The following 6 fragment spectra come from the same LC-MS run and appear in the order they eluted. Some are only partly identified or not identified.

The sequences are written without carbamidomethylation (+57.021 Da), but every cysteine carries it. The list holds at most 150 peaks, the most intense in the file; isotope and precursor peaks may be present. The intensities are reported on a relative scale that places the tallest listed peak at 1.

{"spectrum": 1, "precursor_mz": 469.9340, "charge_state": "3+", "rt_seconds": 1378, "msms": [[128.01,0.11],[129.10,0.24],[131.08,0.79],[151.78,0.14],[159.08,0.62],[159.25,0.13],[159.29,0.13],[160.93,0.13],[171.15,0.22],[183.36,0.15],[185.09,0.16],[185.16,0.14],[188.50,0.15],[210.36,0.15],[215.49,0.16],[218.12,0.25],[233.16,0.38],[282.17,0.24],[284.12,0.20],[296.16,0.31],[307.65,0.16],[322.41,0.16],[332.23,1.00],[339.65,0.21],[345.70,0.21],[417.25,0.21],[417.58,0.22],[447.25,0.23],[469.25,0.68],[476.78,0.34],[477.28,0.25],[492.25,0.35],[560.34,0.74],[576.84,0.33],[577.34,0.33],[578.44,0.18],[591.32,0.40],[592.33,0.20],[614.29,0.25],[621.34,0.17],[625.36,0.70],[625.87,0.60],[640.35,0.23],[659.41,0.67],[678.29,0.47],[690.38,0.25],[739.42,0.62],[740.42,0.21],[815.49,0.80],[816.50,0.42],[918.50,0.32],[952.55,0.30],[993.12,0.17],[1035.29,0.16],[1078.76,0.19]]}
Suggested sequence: none found

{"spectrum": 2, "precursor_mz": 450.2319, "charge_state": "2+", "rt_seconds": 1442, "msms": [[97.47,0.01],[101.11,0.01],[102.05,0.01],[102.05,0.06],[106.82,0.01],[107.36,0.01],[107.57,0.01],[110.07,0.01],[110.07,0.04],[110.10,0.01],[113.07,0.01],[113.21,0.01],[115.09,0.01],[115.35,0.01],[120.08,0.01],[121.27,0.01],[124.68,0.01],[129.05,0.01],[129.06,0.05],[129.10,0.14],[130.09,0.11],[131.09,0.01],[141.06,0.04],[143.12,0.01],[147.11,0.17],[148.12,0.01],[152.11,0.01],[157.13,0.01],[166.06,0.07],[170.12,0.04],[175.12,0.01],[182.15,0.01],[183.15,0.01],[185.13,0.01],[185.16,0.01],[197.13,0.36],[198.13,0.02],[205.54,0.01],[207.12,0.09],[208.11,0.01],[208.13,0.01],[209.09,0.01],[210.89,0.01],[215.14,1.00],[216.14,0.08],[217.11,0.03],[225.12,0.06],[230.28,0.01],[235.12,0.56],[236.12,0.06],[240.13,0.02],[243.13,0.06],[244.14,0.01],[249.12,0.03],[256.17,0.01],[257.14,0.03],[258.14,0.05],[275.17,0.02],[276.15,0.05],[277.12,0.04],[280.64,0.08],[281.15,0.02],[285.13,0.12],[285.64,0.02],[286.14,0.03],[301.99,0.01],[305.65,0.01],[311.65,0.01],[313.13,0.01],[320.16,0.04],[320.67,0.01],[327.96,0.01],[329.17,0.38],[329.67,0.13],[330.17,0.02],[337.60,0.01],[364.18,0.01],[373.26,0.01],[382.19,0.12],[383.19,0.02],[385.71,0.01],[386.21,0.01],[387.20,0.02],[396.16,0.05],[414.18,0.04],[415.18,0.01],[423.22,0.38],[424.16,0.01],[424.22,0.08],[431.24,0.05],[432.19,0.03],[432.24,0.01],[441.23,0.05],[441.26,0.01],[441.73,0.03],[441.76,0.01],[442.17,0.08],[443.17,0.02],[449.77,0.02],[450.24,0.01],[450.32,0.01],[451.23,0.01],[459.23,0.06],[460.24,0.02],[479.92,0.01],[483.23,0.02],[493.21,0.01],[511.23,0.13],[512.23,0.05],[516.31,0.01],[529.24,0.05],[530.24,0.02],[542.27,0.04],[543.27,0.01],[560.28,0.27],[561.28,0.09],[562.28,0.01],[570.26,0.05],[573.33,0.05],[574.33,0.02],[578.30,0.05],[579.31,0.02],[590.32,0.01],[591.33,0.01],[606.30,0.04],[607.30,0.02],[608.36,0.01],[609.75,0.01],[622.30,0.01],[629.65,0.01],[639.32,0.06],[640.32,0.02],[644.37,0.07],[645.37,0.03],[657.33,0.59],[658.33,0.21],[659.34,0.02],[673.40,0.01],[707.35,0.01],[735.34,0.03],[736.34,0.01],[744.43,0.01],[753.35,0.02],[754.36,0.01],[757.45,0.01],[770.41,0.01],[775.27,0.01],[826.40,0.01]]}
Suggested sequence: ELPHFEK
Confidence in the match: near certain, 98%
Modifications: none; Precursor error: -6.2 ppm; Bonds covered: 6 of 6
Ions assigned:
101.11  imm(K)
102.05  a1
110.07  imm(H)
120.08  imm(F)
129.10  y1-H2O
130.09  y1-NH3
131.09  y1-NH3 isotope
147.11  y1
148.12  y1 isotope
207.12  internal PH-CO
208.13  internal PH-CO isotope
215.14  a2
216.14  a2 isotope
225.12  b2-H2O
235.12  internal PH
236.12  internal PH isotope
243.13  b2
244.14  b2 isotope
249.12  internal FE-CO
257.14  internal HF-CO
258.14  y2-H2O
276.15  y2
277.12  internal FE
280.64  y4^2+
281.15  y4^2+ isotope
285.13  internal HF
286.14  internal HF isotope
320.16  y5-H2O^2+
320.67  y5-H2O^2+ isotope
329.17  y5^2+
329.67  y5^2+ isotope
330.17  y5^2+ 2nd isotope
382.19  internal PHF
383.19  internal PHF isotope
385.71  y6^2+
386.21  y6^2+ isotope
396.16  internal HFE-H2O
414.18  internal HFE
415.18  internal HFE isotope
423.22  y3
424.22  y3 isotope
441.23  precursor-H2O^2+
441.73  precursor-H2O^2+ isotope
459.23  b4-H2O
460.24  b4-H2O isotope
511.23  internal PHFE
512.23  internal PHFE isotope
542.27  y4-H2O
543.27  y4-H2O isotope
560.28  y4
561.28  y4 isotope
562.28  y4 2nd isotope
606.30  b5-H2O
607.30  b5-H2O isotope
639.32  y5-H2O
640.32  y5-H2O isotope
657.33  y5
658.33  y5 isotope
659.34  y5 2nd isotope
735.34  b6-H2O
736.34  b6-H2O isotope
753.35  b6
754.36  b6 isotope
770.41  y6
Further peaks fit a co-eluting peptide: AAIAGGIAGAK (2+, m/z 450.27): b3 256.17, y3 275.17, y6 516.31, y7 573.33, y8 644.37, y9 757.45

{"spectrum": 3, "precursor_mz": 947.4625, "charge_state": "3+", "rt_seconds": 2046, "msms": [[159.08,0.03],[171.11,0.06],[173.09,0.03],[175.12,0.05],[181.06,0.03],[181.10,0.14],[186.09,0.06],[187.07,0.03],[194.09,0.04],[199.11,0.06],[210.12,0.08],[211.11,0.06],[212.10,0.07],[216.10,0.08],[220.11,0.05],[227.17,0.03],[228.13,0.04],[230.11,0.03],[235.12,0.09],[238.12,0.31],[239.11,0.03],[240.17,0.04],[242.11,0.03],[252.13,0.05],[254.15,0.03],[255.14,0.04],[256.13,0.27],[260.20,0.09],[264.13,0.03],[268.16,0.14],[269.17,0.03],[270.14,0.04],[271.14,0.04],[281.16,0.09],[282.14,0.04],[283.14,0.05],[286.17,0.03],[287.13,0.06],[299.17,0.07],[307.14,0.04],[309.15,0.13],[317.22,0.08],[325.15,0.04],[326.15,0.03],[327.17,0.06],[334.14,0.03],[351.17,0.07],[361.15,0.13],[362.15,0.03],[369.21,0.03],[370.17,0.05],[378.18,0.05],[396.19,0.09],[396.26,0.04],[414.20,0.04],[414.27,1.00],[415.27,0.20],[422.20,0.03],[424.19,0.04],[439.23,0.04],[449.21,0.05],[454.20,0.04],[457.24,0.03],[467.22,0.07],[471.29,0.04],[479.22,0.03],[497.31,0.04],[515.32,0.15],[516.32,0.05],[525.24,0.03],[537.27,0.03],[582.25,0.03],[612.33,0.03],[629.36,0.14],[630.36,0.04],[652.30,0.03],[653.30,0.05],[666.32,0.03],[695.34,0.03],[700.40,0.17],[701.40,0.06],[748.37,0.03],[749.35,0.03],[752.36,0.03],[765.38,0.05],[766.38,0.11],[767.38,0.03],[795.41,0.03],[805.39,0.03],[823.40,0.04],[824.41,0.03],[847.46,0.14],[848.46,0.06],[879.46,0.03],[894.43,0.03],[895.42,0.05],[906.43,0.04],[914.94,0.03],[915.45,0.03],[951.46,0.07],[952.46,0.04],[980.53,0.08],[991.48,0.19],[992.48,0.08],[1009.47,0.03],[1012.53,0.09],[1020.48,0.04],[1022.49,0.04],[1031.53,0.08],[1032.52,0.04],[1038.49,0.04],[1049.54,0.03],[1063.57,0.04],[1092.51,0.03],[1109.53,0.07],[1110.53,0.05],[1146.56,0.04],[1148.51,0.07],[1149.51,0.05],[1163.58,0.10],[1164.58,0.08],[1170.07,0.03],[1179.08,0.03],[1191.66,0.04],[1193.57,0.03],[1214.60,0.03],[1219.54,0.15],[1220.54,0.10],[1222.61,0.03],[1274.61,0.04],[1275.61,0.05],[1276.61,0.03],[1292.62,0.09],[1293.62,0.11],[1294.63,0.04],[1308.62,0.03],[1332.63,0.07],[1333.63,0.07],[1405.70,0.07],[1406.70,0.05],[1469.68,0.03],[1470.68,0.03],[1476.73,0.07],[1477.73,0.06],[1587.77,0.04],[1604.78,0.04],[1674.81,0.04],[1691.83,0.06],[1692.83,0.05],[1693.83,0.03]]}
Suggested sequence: no confident match

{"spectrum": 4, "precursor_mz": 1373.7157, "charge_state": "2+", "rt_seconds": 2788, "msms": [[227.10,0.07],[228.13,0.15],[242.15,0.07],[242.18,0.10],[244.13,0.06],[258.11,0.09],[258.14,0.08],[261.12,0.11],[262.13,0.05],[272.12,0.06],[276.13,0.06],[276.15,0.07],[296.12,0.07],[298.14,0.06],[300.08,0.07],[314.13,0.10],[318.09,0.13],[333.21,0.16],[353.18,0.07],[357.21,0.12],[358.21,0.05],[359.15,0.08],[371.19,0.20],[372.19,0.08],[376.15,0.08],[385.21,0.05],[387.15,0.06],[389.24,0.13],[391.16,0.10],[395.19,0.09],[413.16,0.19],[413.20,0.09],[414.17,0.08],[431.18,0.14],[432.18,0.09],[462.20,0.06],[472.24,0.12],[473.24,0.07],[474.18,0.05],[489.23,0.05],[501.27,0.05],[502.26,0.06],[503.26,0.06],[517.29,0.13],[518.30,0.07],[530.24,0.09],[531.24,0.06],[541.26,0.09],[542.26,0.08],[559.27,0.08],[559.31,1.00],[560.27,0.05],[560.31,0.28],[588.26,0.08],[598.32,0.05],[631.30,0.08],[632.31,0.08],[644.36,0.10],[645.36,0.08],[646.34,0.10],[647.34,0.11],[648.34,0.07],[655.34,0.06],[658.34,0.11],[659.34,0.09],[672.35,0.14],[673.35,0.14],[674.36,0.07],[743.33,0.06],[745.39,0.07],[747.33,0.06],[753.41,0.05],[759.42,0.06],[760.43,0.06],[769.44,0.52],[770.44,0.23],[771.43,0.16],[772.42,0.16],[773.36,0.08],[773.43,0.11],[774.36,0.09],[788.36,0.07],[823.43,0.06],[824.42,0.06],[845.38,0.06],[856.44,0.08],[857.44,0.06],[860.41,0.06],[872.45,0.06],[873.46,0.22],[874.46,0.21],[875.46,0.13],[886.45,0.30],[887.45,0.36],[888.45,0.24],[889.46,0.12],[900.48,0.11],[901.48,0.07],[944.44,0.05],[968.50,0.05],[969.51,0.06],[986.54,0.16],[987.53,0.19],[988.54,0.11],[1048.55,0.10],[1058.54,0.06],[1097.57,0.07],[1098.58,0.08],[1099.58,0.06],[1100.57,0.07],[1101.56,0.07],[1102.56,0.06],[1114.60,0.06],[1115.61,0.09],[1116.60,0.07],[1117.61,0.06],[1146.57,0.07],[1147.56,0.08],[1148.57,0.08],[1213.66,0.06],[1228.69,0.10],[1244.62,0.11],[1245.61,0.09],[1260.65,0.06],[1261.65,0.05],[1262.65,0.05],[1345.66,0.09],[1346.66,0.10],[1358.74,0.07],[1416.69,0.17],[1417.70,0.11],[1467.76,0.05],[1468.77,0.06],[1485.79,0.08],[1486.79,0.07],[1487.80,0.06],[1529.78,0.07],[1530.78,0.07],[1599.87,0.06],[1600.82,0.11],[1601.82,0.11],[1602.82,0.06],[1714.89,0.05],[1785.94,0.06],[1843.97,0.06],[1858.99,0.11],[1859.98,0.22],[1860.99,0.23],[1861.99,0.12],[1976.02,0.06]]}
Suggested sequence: unidentified
Several fragments fit a peptide of similar m/z: IKDDSLVDPYIQELQLNLEQIEK (2+, m/z 1372.21): b2 242.18, y2 276.15, b3 357.21, y3 389.24, b4 472.24, y4 517.29, b5 559.27, y5 646.34, b6 672.35, y6 759.42, b7 771.43, b8 886.45, b10 1146.57

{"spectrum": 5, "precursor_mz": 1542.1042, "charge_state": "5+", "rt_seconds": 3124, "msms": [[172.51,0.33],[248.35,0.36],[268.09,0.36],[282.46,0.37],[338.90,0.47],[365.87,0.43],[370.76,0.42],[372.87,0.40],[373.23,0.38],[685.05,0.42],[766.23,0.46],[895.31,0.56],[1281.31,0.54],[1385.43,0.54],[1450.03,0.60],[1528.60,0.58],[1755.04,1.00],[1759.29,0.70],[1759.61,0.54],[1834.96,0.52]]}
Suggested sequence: no reliable match

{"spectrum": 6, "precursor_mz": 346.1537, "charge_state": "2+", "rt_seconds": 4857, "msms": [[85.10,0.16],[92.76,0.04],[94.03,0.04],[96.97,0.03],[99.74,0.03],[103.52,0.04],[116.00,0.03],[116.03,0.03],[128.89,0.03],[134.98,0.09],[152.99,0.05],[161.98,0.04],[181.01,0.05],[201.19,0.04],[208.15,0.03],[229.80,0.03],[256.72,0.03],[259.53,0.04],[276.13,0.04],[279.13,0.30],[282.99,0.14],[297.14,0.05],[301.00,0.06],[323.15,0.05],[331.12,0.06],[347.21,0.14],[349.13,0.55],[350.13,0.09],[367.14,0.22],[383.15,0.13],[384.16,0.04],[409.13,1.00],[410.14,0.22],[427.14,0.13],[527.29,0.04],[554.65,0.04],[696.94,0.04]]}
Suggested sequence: no confident match

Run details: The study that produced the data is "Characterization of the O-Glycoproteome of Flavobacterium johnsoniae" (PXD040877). The sample was taken from Flavobacterium johnsoniae UW101. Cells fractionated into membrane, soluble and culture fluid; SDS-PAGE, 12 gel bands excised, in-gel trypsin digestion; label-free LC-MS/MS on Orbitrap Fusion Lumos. Recorded for this sample: strain: UW101; material: soluble fraction; extract: SDS-PAGE gel bands, trypsin digest. The digesting enzyme was trypsin. The instrument in this experiment was Orbitrap Fusion Lumos.